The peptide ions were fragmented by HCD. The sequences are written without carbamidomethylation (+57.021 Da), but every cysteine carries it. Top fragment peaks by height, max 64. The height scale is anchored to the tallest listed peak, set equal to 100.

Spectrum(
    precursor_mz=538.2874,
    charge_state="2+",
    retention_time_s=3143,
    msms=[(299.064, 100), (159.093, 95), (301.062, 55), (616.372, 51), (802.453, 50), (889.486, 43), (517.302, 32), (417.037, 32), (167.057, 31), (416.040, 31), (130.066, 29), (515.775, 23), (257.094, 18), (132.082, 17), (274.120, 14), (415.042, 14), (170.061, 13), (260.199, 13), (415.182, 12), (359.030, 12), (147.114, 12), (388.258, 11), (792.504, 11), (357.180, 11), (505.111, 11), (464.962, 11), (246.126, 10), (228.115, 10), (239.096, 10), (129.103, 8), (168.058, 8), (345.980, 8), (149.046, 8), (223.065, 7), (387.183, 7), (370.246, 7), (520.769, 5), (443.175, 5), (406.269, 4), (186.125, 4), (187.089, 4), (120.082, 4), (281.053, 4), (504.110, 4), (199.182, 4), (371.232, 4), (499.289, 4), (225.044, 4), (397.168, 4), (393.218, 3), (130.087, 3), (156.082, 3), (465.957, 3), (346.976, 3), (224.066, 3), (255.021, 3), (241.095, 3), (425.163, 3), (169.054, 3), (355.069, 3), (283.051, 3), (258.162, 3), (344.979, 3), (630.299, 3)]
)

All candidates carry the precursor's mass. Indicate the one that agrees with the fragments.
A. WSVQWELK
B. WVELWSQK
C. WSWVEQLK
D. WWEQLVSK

Best fit: C

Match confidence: confident, 99%
Fragment ions:
129.103 → y_1-H2O
130.087 → y_1-NH3
147.114 → y_1
159.093 → W immonium
246.126 → a_2
260.199 → y_2
274.120 → b_2
357.180 → VEQ internal
370.246 → y_3-H2O
371.232 → y_3-NH3
388.258 → y_3
393.218 → y_6-NH3++
499.289 → y_4-H2O
517.302 → y_4
616.372 → y_5
802.453 → y_6
889.486 → y_7